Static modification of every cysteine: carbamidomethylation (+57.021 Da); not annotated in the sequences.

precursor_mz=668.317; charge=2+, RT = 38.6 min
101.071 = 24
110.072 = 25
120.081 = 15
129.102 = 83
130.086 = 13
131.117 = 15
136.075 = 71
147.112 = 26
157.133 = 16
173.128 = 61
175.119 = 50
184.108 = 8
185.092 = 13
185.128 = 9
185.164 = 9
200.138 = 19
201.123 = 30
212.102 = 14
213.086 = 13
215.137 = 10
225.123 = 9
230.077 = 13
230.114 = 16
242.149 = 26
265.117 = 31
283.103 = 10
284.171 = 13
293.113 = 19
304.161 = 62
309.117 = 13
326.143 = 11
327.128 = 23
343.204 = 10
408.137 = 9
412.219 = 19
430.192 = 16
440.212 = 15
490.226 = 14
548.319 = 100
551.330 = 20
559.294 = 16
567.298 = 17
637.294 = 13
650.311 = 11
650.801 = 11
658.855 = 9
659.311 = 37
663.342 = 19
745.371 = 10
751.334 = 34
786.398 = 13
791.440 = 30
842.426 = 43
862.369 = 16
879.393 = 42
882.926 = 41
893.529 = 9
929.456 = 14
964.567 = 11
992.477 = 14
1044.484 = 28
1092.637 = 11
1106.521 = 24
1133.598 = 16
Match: QTNIQNFADER
Certainty: firm, 99%
Modified residues: none; Formula: C55H86N18O21; Calculated mass: 1334.6215 Da; Share of listed intensity explained: 30%; Species: Nasonia vitripennis; Measured neutral mass: 1334.619 Da
Peak identities:
101.071 = 24 = a(1)
110.072 = 25 = ?
120.081 = 15 = imm(F)
129.102 = 83 = ?
130.086 = 13 = ?
131.117 = 15 = ?
136.075 = 71 = ?
147.112 = 26 = ?
157.133 = 16 = ?
173.128 = 61 = ?
175.119 = 50 = y(1)
184.108 = 8 = ?
185.092 = 13 = ?
185.128 = 9 = ?
185.164 = 9 = ?
200.138 = 19 = ?
201.123 = 30 = ?
212.102 = 14 = b(2)-18
213.086 = 13 = b(2)-17
215.137 = 10 = ?
225.123 = 9 = ?
230.077 = 13 = ?
230.114 = 16 = b(2)
242.149 = 26 = ?
265.117 = 31 = ?
283.103 = 10 = ?
284.171 = 13 = ?
293.113 = 19 = ?
304.161 = 62 = y(2)
309.117 = 13 = ?
326.143 = 11 = b(3)-18
327.128 = 23 = b(3)-17
343.204 = 10 = ?
408.137 = 9 = ?
412.219 = 19 = ?
430.192 = 16 = ?
440.212 = 15 = b(4)-17
490.226 = 14 = y(4)
548.319 = 100 = ?
551.330 = 20 = ?
559.294 = 16 = ?
567.298 = 17 = ?
637.294 = 13 = y(5)
650.311 = 11 = ?
650.801 = 11 = ?
658.855 = 9 = ?
659.311 = 37 = p-18^2
663.342 = 19 = ?
745.371 = 10 = ?
751.334 = 34 = y(6)
786.398 = 13 = ?
791.440 = 30 = ?
842.426 = 43 = ?
862.369 = 16 = y(7)-17
879.393 = 42 = y(7)
882.926 = 41 = ?
893.529 = 9 = ?
929.456 = 14 = ?
964.567 = 11 = ?
992.477 = 14 = y(8)
1044.484 = 28 = ?
1092.637 = 11 = ?
1106.521 = 24 = y(9)
1133.598 = 16 = ?

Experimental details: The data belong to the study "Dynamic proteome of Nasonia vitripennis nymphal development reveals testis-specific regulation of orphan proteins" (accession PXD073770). Source species: Nasonia vitripennis. The enzyme used for digestion was trypsin. Acquired on Q Exactive HF.